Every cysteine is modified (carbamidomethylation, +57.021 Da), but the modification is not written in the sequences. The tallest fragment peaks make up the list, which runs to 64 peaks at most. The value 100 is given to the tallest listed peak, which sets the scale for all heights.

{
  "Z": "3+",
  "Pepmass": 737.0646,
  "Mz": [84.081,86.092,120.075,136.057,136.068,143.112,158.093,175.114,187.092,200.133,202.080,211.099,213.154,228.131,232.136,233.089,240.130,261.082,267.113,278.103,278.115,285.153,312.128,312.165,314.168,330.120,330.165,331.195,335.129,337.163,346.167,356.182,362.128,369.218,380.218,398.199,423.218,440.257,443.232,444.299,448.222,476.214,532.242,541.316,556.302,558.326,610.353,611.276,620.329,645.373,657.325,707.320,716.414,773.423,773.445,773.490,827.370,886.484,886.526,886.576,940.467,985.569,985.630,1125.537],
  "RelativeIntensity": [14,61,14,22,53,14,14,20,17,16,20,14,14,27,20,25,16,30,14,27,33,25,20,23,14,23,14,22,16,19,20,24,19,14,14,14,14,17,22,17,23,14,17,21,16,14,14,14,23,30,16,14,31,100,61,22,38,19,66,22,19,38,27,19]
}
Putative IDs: {"YNIDTYGLNAVVIGASNIVGR": "99%"}
PTMs: none; Mass error: +8.2 ppm; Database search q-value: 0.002; Protein's organism: Klebsiella pneumoniae; Precursor neutral mass: 2208.172 Da; Order not fixed by the main ion series: Y1-N2, I3-G7, L8-A10, I18-V19, G20-R21
Ions assigned: 773.423 [y8], 886.526 [y9], 827.370 [b7], 985.569 [y10], 278.115 [b2], 716.414 [y7], 261.082 [b2-NH3], 645.373 [y6], 448.222 [internal YGLN], 541.316 [y5-NH3], 232.136 [y2], 1125.537 [b10], 444.299 [y4], 158.093 [y1-NH3], 558.326 [y5]

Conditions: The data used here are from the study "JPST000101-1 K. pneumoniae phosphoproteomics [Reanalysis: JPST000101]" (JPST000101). Sample: Klebsiella pneumoniae. Phosphoproteomics of bacteria using a phosphopeptide enrichment protocol designed to identify over 1000 phosphopeptides from a single bacterial sample, used to define serine/threonine phosphorylation motifs. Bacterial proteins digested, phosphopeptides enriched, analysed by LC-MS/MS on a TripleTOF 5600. Proteins were proteolysed with trypsin. The peptides were measured on TripleTOF 5600.